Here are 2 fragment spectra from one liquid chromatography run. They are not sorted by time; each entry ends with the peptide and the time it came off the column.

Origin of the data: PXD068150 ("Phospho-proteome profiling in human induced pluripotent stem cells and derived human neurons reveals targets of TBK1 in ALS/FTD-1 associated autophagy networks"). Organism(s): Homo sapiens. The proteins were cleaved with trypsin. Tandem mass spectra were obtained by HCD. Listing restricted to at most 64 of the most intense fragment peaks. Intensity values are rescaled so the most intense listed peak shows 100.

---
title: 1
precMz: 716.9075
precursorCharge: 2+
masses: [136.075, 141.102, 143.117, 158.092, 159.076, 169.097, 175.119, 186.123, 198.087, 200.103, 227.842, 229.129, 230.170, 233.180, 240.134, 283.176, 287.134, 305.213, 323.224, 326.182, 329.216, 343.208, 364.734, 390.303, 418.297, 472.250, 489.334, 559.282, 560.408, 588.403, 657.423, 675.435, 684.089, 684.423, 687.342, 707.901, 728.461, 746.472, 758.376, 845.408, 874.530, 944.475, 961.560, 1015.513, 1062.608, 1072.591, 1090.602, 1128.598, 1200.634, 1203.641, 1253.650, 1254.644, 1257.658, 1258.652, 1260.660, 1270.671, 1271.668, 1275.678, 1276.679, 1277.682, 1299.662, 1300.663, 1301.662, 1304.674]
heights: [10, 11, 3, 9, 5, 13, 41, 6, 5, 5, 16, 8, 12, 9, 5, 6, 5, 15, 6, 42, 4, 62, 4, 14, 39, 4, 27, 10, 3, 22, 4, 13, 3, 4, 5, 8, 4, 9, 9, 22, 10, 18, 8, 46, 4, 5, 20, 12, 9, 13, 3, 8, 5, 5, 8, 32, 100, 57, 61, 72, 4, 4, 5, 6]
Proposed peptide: (tmtpro)-LAVSAQSEPAR (99%)
Ions assigned: y3 (343.208); y10 (1015.513); y3-NH3 (326.182); y1 (175.119); b1 (418.297); b2 (489.334); b3 (588.403); y8 (845.408); b8 (1090.602); y9 (944.475); tag ion (305.213); a1 (390.303); int. PA (169.097); b4 (675.435); int. PA-CO (141.102); b6 (874.530); y5 (559.282); y1-NH3 (158.092); y7 (758.376); b5 (746.472); precursor-H2O++ (707.901); y2-NH3 (229.129); b7 (961.560); y6 (687.342); int. SAQ (287.134); int. AQ (200.103); int. SA (159.076); b8-H2O (1072.591); b5-H2O (728.461); b4-H2O (657.423); y4 (472.250); a8 (1062.608); a3 (560.408)
Recorded at 105.9 min

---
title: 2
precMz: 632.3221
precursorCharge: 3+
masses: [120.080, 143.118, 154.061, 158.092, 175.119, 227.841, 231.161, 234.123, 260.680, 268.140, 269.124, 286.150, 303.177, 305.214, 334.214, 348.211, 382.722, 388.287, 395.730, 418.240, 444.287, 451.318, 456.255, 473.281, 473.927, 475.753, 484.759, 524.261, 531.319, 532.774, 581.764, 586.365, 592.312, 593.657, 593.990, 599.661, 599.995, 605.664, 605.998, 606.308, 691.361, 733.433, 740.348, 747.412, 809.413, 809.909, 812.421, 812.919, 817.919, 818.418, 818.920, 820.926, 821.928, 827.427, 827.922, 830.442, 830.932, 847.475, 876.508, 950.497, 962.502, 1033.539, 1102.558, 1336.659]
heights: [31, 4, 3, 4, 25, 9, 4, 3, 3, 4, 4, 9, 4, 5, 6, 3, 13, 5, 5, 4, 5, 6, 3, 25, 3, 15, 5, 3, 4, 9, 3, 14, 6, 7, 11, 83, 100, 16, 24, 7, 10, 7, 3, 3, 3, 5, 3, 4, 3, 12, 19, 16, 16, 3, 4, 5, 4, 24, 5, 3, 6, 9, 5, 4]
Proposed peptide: (tmtpro)-RSFS(ph)ADNFIGIQR (99%)
Ions assigned: precursor-H3PO4+++ 13C (599.995); precursor-H3PO4+++ (599.661); F immonium (120.080); y4 (473.281); y1 (175.119); y7 (847.475); b6-H3PO4++ (475.753); y5 (586.365); b4-H3PO4++ (382.722); b10-H3PO4++ (691.361); y9 (1033.539); b7-H3PO4++ (532.774); y2-NH3 (286.150); y6 (733.433); b8-H3PO4++ (606.308); y8 (962.502); y10-H3PO4 (1102.558); tag ion (305.214); y7-NH3 (830.442); y2 (303.177); y12-H3PO4 (1336.659); b2-NH3 (531.319); b1++ (231.161); y1-NH3 (158.092); b5-H3PO4++ (418.240); b3++ (348.211); y4-NH3 (456.255); b7++ (581.764); b10++ (740.348); b6-H3PO4 (950.497)
Recorded at 150.2 min